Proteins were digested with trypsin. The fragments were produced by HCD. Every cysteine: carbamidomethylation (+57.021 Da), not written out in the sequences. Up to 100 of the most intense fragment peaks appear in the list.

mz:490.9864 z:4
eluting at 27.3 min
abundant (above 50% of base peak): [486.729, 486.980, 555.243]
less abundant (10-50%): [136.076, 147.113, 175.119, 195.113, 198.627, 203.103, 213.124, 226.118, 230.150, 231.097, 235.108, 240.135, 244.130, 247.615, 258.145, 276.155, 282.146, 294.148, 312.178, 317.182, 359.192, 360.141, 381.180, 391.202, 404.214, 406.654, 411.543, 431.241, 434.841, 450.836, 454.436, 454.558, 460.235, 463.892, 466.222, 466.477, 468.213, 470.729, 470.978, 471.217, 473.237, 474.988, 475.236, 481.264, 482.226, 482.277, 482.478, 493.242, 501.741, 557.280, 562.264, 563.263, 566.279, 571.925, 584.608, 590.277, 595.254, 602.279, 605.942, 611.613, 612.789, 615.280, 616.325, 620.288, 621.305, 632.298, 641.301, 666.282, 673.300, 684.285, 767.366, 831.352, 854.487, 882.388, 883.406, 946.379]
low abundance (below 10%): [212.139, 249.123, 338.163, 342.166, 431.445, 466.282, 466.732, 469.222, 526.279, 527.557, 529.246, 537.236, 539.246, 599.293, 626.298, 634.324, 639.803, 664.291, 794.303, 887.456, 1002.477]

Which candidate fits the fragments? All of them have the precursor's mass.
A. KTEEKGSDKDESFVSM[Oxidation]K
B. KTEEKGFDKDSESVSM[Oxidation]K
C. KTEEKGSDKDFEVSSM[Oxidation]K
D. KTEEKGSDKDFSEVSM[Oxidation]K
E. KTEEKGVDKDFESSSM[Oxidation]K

Answer: E
Looking at matched b and y ions, we get 8 for A, 8 for B, 9 for C, 8 for D and 16 for E.

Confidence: 99%
Fragment annotation:
y_1+: 147.113
b_2-H2O+: 212.139
b_2-NH3+: 213.124
b_2+: 230.150
b_7+++: 258.145
y_2+: 294.148
y_3-CH4SO+: 317.182
b_3-NH3+: 342.166
b_3+: 359.192
int(TEE): 360.141
y_3+: 381.180
y_4-CH4SO+: 404.214
y_4+: 468.213
precursor-CH4SO++++: 474.988
precursor-CH4SO++++ isotope: 475.236
precursor-NH3++++: 486.729
precursor-NH3++++ isotope: 486.980
y_5-H2O+: 537.236
y_5+: 555.243
b_10-NH3++: 557.280
y_10++: 595.254
y_16+++: 611.613
b_5+: 616.325
y_6-CH4SO+: 620.288
y_12-CH4SO++: 641.301
y_12-H2O++: 664.291
y_6-H2O+: 666.282
y_12++: 673.300
y_6+: 684.285
y_7+: 831.352
y_8-CH4SO+: 882.388
b_8+: 887.456
y_8+: 946.379